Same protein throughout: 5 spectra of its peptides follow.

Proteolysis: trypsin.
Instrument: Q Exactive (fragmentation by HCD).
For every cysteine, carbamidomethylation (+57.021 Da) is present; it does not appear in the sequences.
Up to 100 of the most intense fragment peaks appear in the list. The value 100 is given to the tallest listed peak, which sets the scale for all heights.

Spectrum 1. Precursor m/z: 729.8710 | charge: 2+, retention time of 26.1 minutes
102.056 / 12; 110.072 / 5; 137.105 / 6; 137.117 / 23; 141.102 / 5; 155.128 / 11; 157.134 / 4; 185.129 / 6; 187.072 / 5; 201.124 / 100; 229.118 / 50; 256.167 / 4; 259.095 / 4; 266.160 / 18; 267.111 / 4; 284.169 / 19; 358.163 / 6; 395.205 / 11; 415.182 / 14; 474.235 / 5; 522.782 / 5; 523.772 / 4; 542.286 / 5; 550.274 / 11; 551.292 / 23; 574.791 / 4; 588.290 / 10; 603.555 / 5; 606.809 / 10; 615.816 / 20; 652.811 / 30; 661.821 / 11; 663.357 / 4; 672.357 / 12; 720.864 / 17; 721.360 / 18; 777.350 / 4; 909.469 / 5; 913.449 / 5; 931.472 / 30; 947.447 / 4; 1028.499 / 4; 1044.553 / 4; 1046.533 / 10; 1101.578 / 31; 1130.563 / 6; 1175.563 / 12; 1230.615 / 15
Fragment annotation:
y_1: 155.128
y_2: 284.169
y_4: 550.274
y_7: 931.472
y_8: 1044.553
y_8++: 522.782
y_9: 1101.578
y_9++: 551.292
y_10: 1230.615
y_10++: 615.816
y_11++: 672.357
b_2: 229.118
b_3: 358.163
b_4: 415.182
b_8: 909.469
b_9: 1046.533
b_9++: 523.772
b_10: 1175.563
b_10++: 588.290
b_11++: 652.811
y_1-H2O: 137.117
y_2-H2O: 266.160
y_3-H2O: 395.205
y_7-H2O: 913.449
y_9-H2O++: 542.286
y_10-H2O++: 606.809
y_11-H2O++: 663.357
a_2: 201.124
precursor-H2O++: 720.864
precursor-NH3++: 721.360
int. EG: 187.072
int. EE: 259.095
int. HE: 267.111
imm. E: 102.056
imm. H: 110.072
Best hit: DLEGLSQR[+10.0083]HEEK[+8.0142]
Confidence: 99%

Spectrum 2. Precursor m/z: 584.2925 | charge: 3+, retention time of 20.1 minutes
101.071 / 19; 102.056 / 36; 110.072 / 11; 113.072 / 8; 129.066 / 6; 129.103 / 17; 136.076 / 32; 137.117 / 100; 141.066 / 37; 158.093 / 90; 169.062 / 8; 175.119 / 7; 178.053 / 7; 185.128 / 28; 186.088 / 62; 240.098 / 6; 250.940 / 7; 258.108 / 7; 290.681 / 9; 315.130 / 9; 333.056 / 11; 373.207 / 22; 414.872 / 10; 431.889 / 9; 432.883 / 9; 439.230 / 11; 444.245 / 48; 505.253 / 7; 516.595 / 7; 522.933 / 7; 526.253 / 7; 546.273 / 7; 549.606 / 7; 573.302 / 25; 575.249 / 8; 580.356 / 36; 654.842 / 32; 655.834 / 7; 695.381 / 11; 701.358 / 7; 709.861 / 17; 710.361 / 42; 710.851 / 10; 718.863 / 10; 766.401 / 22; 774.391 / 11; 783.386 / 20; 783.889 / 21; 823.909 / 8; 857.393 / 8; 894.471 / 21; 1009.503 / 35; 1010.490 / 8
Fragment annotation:
y_1: 185.128
y_3: 373.207
y_4: 444.245
y_5: 580.356
y_5++: 290.681
y_6: 695.381
y_8: 894.471
y_9: 1009.503
y_9++: 505.253
y_10++: 573.302
y_11++: 654.842
y_12++: 718.863
y_13++: 783.386
y_14+++: 546.273
b_2: 186.088
b_3: 315.130
b_7: 857.393
y_8-NH3++: 439.230
y_12-H2O++: 709.861
y_12-NH3++: 710.361
y_13-H2O++: 774.391
b_2-NH3: 169.062
a_2: 158.093
int. EQ-H2O: 240.098
int. EQ: 258.108
imm. Q: 101.071
imm. E: 102.056
imm. Y: 136.076
y_13++ isotope: 783.889
Best hit: NAEQYK[+8.0142]DQADK[+8.0142]ASTR[+10.0083]
Confidence: 99%

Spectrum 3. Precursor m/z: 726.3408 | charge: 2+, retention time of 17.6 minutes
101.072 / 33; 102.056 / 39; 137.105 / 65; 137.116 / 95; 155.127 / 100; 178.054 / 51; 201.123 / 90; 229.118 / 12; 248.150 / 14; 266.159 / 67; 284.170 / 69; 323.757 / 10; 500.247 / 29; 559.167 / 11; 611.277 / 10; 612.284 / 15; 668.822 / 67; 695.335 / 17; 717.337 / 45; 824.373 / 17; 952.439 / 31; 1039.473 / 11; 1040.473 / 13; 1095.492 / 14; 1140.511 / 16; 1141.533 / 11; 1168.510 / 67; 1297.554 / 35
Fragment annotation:
y_1: 155.127
y_2: 284.170
y_4: 500.247
y_9: 1095.492
y_10++: 612.284
y_11++: 668.822
b_2: 229.118
b_6: 695.335
b_7: 824.373
b_8: 952.439
b_9: 1039.473
b_10: 1168.510
b_11: 1297.554
y_1-H2O: 137.116
y_2-H2O: 266.159
y_5-NH3: 611.277
a_2: 201.123
a_10: 1140.511
precursor-H2O++: 717.337
imm. Q: 101.072
imm. E: 102.056
b_9 isotope: 1040.473
Best hit: DLQGR[+10.0083]DEQSEEK[+8.0142]
Confidence: 99%

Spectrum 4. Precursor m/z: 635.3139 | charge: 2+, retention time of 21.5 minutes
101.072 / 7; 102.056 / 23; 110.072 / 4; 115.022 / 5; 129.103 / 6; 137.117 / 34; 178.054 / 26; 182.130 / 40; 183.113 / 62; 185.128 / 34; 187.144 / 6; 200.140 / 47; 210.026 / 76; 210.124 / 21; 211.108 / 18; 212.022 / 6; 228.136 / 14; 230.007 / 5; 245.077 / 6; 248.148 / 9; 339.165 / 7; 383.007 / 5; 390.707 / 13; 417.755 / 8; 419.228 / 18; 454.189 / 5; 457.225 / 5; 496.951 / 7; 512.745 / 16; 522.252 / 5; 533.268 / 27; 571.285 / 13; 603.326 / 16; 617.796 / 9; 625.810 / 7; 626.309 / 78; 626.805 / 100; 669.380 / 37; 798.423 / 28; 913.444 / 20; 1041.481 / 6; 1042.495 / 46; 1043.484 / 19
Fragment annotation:
y_1: 185.128
y_3: 419.228
y_4: 533.268
y_5: 669.380
y_6: 798.423
y_7: 913.444
y_7++: 457.225
y_8: 1042.495
y_9++: 571.285
b_2: 228.136
y_6-H2O++: 390.707
y_8-H2O++: 512.745
b_2-H2O: 210.124
b_2-NH3: 211.108
b_3-H2O: 339.165
b_4-H2O: 454.189
a_1: 101.072
a_2: 200.140
precursor-H2O++: 626.309
precursor-NH3++: 626.805
int. ED: 245.077
imm. E: 102.056
Best hit: QVEDEK[+8.0142]NSFR[+10.0083]
Confidence: 99%

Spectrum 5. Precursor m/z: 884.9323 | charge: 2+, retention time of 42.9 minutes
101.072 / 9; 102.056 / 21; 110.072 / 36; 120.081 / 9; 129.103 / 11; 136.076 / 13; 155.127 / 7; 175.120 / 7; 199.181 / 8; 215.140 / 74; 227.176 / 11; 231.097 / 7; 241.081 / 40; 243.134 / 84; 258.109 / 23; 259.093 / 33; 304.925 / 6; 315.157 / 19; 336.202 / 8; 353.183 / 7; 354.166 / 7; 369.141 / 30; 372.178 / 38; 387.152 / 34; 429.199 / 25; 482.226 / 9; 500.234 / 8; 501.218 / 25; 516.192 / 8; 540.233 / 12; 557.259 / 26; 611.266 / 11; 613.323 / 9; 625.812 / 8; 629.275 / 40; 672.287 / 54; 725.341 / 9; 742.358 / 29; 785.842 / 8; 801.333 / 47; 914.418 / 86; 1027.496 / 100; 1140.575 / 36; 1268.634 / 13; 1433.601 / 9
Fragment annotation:
y_1: 155.127
y_2: 315.157
y_3: 429.199
y_4: 557.259
y_5: 672.287
y_6: 801.333
y_7: 914.418
y_8: 1027.496
y_9: 1140.575
y_10: 1268.634
b_2: 243.134
b_3: 372.178
b_4: 501.218
b_5: 629.275
b_6: 742.358
y_4-NH3: 540.233
y_10-H2O++: 625.812
b_3-H2O: 354.166
b_5-H2O: 611.266
b_6-NH3: 725.341
a_2: 215.140
int. II-CO: 199.181
int. II: 227.176
int. EE-CO: 231.097
int. EE-H2O: 241.081
int. EQ: 258.109
int. EE: 259.093
int. EEQ-H2O: 369.141
int. EEQ: 387.152
int. EEQI: 500.234
int. EEEQ: 516.192
imm. Q: 101.072
imm. E: 102.056
Best hit: LEEEQIILEDQNCK[+8.0142]
Confidence: 99%

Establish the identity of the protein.
Myosin-9 (MYH9, P35579, Homo sapiens).